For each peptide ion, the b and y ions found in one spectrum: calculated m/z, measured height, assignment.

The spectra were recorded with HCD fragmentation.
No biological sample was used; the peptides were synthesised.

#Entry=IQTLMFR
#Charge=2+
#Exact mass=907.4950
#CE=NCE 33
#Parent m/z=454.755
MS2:
(175.119,110) y1
(242.150,160) b2
(283.660,10) y4^2
(322.187,100) y2
(343.198,30) b3
(453.228,150) y3
(566.312,170) y4
(667.360,999) y5
(795.418,270) y6

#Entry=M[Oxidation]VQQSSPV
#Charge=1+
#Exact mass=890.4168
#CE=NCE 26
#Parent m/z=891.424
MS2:
(215.139,210) y2
(247.111,220) b2
(302.171,60) y3
(375.170,559) b3
(389.203,20) y4
(503.228,999) b4
(517.262,180) y5
(590.260,549) b5
(645.320,240) y6
(677.292,679) b6
(774.345,30) b7

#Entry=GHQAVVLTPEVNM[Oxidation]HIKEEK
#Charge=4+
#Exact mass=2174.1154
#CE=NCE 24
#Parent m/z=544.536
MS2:
(147.113,10) y1
(195.088,20) b2
(276.155,20) y2
(296.664,20) b6^2
(323.146,10) b3
(353.206,60) b7^2
(394.183,20) b4
(403.730,120) b8^2
(457.231,410) y11^3
(490.913,90) y12^3
(493.252,100) b5
(572.295,40) y9^2
(592.320,210) b6
(636.816,30) y10^2
(685.343,999) y11^2
(705.404,150) b7
(735.867,200) y12^2
(792.409,70) y13^2
(806.452,70) b8
(841.943,10) y14^2

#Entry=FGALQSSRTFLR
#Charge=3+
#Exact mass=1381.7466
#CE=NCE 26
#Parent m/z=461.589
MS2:
(175.119,20) y1
(205.097,110) b2
(276.134,50) b3
(433.746,50) y7^2
(497.775,170) y8^2
(554.317,200) y9^2
(589.836,390) y10^2
(618.346,999) y11^2

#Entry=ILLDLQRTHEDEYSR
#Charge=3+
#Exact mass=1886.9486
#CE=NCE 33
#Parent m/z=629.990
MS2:
(175.119,120) y1
(227.175,190) b2
(425.214,40) y3
(468.196,10) y7^2
(554.257,150) y4
(596.771,20) y9^2
(660.800,70) y10^2
(669.284,70) y5
(717.342,400) y11^2
(774.856,370) y12^2
(798.326,50) y6
(831.398,999) y13^2
(887.940,400) y14^2
(1036.433,20) y8